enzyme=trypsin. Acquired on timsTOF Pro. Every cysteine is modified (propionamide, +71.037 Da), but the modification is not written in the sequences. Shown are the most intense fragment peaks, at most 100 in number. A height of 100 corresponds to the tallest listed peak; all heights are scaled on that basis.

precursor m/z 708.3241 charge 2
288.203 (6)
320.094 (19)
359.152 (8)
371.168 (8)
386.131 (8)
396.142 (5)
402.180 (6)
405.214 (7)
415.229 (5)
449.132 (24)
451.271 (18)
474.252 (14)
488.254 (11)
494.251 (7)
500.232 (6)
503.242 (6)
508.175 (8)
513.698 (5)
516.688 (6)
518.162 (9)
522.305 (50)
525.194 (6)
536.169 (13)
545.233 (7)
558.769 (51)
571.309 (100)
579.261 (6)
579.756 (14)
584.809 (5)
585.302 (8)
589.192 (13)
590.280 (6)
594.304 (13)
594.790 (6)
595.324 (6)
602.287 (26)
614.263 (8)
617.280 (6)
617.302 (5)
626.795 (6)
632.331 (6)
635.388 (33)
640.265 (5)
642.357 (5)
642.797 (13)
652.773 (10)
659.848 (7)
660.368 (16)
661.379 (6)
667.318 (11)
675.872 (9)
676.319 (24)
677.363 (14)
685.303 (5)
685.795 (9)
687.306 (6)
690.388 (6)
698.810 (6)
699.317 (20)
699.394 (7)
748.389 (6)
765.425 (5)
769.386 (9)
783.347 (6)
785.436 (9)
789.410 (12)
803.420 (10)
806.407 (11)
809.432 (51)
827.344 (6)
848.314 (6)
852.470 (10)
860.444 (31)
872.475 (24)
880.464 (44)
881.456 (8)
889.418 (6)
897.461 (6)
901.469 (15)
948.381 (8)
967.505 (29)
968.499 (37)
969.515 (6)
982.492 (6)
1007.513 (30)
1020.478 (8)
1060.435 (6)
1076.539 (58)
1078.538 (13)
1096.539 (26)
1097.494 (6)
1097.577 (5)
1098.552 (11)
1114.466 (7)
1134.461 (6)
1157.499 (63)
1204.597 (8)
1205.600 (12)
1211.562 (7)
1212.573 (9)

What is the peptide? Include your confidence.
M(+15.99)GDESACIAYIR
Match confidence: 0.99

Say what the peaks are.
809.432 [y6], 522.305 [y4], 880.464 [y7], 635.388 [y5], 967.505 [y8], 1096.539 [y9], 449.132 [b4], 676.319 [prec-CH4SO(2+)], 699.317 [prec-H2O(2+)], 320.094 [b3], 451.271 [y3], 1078.538 [y9-H2O], 536.169 [b5], 589.192 [b6-H2O], 518.162 [b5-H2O], 1212.573 [y10+i], 508.175 [a5], 1211.562 [y10], 405.214 [y6(2+)], 288.203 [y2]

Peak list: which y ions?
y2, y3, y4, y5, y6, y7, y8, y9 and y10.